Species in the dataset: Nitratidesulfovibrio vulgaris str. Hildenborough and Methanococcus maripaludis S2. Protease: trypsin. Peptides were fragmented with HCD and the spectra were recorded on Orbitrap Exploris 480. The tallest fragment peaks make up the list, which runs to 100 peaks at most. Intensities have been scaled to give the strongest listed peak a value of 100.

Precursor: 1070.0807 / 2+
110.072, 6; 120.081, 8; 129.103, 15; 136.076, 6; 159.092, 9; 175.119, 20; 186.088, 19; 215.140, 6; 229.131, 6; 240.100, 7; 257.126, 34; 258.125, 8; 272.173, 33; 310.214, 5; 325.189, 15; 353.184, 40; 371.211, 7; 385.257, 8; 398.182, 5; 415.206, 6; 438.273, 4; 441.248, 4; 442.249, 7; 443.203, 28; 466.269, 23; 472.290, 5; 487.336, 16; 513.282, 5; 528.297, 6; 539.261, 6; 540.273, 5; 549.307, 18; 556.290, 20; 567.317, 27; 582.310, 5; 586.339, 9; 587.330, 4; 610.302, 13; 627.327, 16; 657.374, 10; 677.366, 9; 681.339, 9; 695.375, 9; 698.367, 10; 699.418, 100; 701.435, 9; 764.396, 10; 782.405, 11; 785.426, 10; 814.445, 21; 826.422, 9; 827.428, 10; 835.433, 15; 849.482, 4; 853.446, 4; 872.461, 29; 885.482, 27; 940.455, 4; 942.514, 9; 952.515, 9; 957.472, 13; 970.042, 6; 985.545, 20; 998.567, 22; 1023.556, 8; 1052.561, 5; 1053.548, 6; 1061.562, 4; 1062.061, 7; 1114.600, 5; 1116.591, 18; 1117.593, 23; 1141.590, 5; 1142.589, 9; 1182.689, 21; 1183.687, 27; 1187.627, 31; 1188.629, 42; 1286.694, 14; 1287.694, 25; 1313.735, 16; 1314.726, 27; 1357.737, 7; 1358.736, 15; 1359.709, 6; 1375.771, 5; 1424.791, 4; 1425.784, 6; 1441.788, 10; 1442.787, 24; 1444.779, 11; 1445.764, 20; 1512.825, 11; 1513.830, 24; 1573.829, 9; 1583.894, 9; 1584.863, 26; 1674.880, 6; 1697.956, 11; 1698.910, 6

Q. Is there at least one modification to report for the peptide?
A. Yes (cyclisation to pyroglutamate on the N-terminus).

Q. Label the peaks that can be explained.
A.
175.119	y1
240.100	b2
272.173	y2
325.189	a3
353.184	b3
385.257	y3
438.273	a4
466.269	b4
472.290	y4
549.307	b5-H2O
567.317	b5
586.339	y5
657.374	y6
677.366	b6-H2O
695.375	b6
764.396	b7-H2O
782.405	b7
785.426	y7
835.433	b8-H2O
853.446	b8
872.461	y8
952.515	b9
985.545	y9
1023.556	b10
1061.562	p-NH3++
1062.061	p-NH3++ isotope
1116.591	y10
1117.593	y10 isotope
1187.627	y11
1188.629	y11 isotope
1286.694	y12
1357.737	y13
1444.779	y14

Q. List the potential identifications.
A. (pyro)-QQILTQSAVAMLSQANSLPR, probability 0.90

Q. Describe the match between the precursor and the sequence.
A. From the calculated m/z, 1070.0650, an error of +14.7 ppm follows.